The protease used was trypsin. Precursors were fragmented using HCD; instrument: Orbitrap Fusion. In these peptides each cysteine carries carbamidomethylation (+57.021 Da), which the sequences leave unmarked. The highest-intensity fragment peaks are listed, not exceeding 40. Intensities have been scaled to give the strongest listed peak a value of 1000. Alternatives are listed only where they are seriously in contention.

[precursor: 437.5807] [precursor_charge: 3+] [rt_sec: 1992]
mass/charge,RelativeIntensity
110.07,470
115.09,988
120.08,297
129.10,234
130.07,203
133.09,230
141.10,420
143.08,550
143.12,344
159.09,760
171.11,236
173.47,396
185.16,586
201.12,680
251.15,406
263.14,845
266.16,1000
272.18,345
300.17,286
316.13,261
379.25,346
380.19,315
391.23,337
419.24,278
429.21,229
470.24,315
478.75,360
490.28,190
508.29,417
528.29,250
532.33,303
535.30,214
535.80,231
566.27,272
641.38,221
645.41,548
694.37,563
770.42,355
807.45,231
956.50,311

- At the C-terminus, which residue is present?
  Phenylalanine (F)

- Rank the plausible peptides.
  AAVLWELHKPF
Certainty: very high

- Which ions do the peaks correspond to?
  115.09 (a_2), 263.14 (y_2), 159.09 (immonium W), 143.08 (b_2), 110.07 (immonium H), 508.29 (internal ELHK), 478.75 (y_7++), 770.42 (y_6), 379.25 (internal LHK), 391.23 (y_3), 470.24 (y_7-NH3++), 380.19 (internal ELH), 956.50 (y_7), 120.08 (immonium F), 566.27 (internal WELH), 528.29 (y_4), 535.80 (y_8++ M+1), 429.21 (internal LWE), 641.38 (y_5), 535.30 (y_8++)

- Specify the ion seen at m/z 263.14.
  m/z 263.14 represents y_2, namely the last 2 residues (PF), charge 1+.